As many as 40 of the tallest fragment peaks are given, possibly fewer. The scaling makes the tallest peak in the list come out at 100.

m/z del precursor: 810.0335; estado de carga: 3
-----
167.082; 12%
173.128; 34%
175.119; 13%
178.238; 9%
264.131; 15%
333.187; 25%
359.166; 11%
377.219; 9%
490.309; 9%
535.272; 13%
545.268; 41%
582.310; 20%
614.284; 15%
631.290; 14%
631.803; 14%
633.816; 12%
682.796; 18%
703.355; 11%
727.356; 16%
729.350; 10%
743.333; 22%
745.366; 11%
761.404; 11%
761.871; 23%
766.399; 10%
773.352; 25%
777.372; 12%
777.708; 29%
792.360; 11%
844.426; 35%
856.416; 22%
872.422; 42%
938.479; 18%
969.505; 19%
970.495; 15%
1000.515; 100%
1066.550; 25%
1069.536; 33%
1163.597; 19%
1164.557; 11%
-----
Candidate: RSDSQQAVKS(ph)PPLLES(ph)PDASR
Match confidence: 0.99
Mods: phosphorylation on S10 and phosphorylation on S16
Error: -1.9 ppm
Matched intensity: 69%
Backbone bonds with an ion: 8 of 20
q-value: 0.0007
Observed mass: 2427.079 Da
Stretches of unproven order: R1-D3, S4-A7, P11-S16, P17-D18, A19-S20
Peak labels:
mz,ion
175.119,y(1) +R
333.187,y(3) +AS
545.268,y(5) +PD
631.290,y(11)++
359.166,b(3) +RSD
773.352,b(7)
872.422,b(8) +V
1000.515,b(9) +K
264.131,y(5)-H2O++
614.284,y(6)-H3PO4
743.333,y(7)-H3PO4
856.416,y(8)-H3PO4
969.505,y(9)-H3PO4
1066.550,y(10)-H3PO4
1163.597,y(11)-H3PO4
582.310,y(11)-H3PO4++
1069.536,b(10)-H3PO4
535.272,b(10)-H3PO4++
729.350,b(13)-NH3++
844.426,a(8)
777.372,precursor-H3PO4+++
777.708,precursor-H3PO4+++ isotope

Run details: This sample is of Mus musculus origin. Recorded for this sample: strain: C57; material: sensorimotor cortex homogenate; treatment: monomeric alpha-synuclein (control); time: 3 months post-injection; extract: phosphopeptide enrichment (PolyMAC). Proteins were subjected to digestion with trypsin. The measurements used Orbitrap Fusion Lumos as the mass spectrometer and HCD for fragmentation.